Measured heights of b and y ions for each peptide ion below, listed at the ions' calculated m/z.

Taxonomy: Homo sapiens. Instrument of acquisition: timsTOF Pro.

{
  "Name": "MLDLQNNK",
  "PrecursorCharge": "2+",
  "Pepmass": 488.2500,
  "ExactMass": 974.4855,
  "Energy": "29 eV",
  "mzs": [261.156, 360.159, 375.199, 473.243, 503.257, 616.341, 715.344, 731.368, 844.452],
  "intensities": [28, 14, 7, 8, 21, 35, 12, 100, 28],
  "ion": ["y2+", "b3+", "y3+", "b4+", "y4+", "y5+", "b6+", "y6+", "y7+"]
}

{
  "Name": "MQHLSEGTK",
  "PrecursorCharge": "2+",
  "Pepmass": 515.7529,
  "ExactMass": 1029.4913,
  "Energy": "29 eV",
  "mzs": [305.182, 397.165, 434.225, 510.249, 521.257, 597.281, 634.341, 771.400, 884.393],
  "intensities": [52, 45, 37, 36, 79, 51, 52, 100, 23],
  "ion": ["y3+", "b3+", "y4+", "b4+", "y5+", "b5+", "y6+", "y7+", "b8+"]
}

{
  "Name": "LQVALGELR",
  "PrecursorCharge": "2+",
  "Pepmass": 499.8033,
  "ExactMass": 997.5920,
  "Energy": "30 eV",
  "mzs": [242.150, 288.203, 412.255, 474.267, 587.351, 658.388, 757.457, 885.515],
  "intensities": [61, 54, 45, 100, 52, 90, 87, 29],
  "ion": ["b2+", "y2+", "b4+", "y4+", "y5+", "y6+", "y7+", "y8+"]
}

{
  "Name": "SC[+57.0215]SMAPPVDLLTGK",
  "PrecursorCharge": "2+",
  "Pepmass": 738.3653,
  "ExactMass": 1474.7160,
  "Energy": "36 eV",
  "mzs": [248.070, 305.182, 335.102, 418.266, 466.142, 531.350, 537.180, 634.232, 646.377, 842.498, 939.551, 1010.588, 1141.629, 1171.549, 1228.661],
  "intensities": [67, 32, 33, 14, 25, 18, 35, 15, 22, 29, 100, 34, 18, 16, 36],
  "ion": ["b2+", "y3+", "b3+", "y4+", "b4+", "y5+", "b5+", "b6+", "y6+", "y8+", "y9+", "y10+", "y11+", "b11+", "y12+"]
}

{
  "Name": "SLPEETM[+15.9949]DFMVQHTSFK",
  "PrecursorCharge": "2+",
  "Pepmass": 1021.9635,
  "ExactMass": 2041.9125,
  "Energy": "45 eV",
  "mzs": [294.181, 482.261, 619.320, 747.378, 977.487, 1066.440, 1124.556, 1239.583],
  "intensities": [89, 100, 68, 72, 67, 47, 7, 22],
  "ion": ["y2+", "y4+", "y5+", "y6+", "y8+", "b9+", "y9+", "y10+"]
}

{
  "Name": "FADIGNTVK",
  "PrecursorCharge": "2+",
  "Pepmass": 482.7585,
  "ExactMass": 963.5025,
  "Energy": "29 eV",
  "mzs": [246.181, 334.140, 347.229, 518.293, 618.288, 631.377, 746.404, 817.441, 818.404],
  "intensities": [27, 27, 58, 46, 49, 67, 100, 28, 12],
  "ion": ["y2+", "b3+", "y3+", "y5+", "b6+", "y6+", "y7+", "y8+", "b8+"]
}

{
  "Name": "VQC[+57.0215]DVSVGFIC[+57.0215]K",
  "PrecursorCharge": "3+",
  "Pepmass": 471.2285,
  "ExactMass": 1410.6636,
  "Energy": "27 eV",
  "mzs": [228.134, 307.143, 388.165, 420.228, 503.192, 567.296, 602.260, 624.317, 689.292, 723.386, 810.418],
  "intensities": [62, 67, 61, 100, 34, 76, 68, 62, 33, 58, 12],
  "ion": ["b2+", "y2+", "b3+", "y3+", "b4+", "y4+", "b5+", "y5+", "b6+", "y6+", "y7+"]
}

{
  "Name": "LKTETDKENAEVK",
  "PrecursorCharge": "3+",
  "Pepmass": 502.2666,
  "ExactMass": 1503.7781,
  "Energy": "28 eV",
  "mzs": [242.186, 287.166, 343.234, 375.224, 409.224, 446.261, 466.738, 472.277, 473.248, 517.262, 560.304, 565.788, 581.783, 630.309, 632.307, 688.351, 689.346, 696.354, 817.441, 932.468, 1033.516, 1162.559],
  "intensities": [32, 36, 9, 35, 41, 32, 34, 37, 47, 59, 49, 45, 42, 45, 100, 37, 58, 52, 39, 10, 29, 46],
  "ion": ["b2+", "b5++", "b3+", "y3+", "y7++", "y4+", "y8++", "b4+", "b8++", "y9++", "y5+", "b10++", "y10++", "b11++", "y11++", "b6+", "y6+", "y12++", "y7+", "y8+", "y9+", "y10+"]
}

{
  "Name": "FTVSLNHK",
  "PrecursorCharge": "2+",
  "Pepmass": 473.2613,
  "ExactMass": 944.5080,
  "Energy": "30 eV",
  "mzs": [249.123, 284.172, 348.192, 398.215, 511.299, 598.331, 697.399, 798.447],
  "intensities": [66, 50, 88, 79, 60, 93, 100, 17],
  "ion": ["b2+", "y2+", "b3+", "y3+", "y4+", "y5+", "y6+", "y7+"]
}

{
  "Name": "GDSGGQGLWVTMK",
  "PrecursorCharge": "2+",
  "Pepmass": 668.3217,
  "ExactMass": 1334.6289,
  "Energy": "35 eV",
  "mzs": [317.109, 379.201, 478.269, 664.349, 672.295, 777.433, 834.454, 962.513, 1076.556, 1189.531],
  "intensities": [60, 54, 57, 68, 35, 37, 100, 72, 52, 50],
  "ion": ["b4+", "y3+", "y4+", "y5+", "b8+", "y6+", "y7+", "y8+", "y10+", "b12+"]
}

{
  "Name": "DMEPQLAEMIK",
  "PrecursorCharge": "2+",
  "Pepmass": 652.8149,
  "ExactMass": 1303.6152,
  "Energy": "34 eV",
  "mzs": [247.075, 376.117, 391.237, 520.280, 591.317, 601.229, 704.401, 832.460, 929.512, 1058.555],
  "intensities": [76, 83, 52, 63, 100, 81, 37, 20, 88, 60],
  "ion": ["b2+", "b3+", "y3+", "y4+", "y5+", "b5+", "y6+", "y7+", "y8+", "y9+"]
}

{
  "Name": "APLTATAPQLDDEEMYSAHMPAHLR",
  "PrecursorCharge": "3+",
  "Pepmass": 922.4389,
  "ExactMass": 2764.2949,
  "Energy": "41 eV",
  "mzs": [383.229, 454.266, 555.314, 593.352, 626.351, 724.392, 861.451, 964.546, 1019.520, 1070.483, 1156.525, 1242.568, 1583.726],
  "intensities": [57, 61, 41, 100, 13, 46, 46, 34, 48, 65, 34, 41, 36],
  "ion": ["b4+", "b5+", "b6+", "y5+", "b7+", "y6+", "y7+", "b10+", "y9+", "y18++", "y20++", "y22++", "b15+"]
}

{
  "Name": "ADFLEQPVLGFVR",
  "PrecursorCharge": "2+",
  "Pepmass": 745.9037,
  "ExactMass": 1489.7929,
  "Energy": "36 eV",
  "mzs": [274.187, 334.140, 421.256, 447.224, 478.277, 576.266, 591.361, 690.430, 704.325, 787.482, 801.378, 900.446, 915.541, 1013.530, 1044.584, 1070.552, 1157.668, 1217.620, 1304.736],
  "intensities": [8, 40, 3, 20, 29, 36, 22, 15, 21, 100, 6, 4, 76, 9, 56, 3, 8, 5, 9],
  "ion": ["y2+", "b3+", "y3+", "b4+", "y4+", "b5+", "y5+", "y6+", "b6+", "y7+", "b7+", "b8+", "y8+", "b9+", "y9+", "b10+", "y10+", "b11+", "y11+"]
}

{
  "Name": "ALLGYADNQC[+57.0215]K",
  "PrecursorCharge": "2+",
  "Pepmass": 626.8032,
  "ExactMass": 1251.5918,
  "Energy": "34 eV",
  "mzs": [298.213, 307.143, 355.234, 435.202, 518.297, 549.245, 664.272, 735.309, 898.372, 955.394, 1068.478],
  "intensities": [13, 10, 11, 9, 12, 31, 25, 56, 46, 100, 21],
  "ion": ["b3+", "y2+", "b4+", "y3+", "b5+", "y4+", "y5+", "y6+", "y7+", "y8+", "y9+"]
}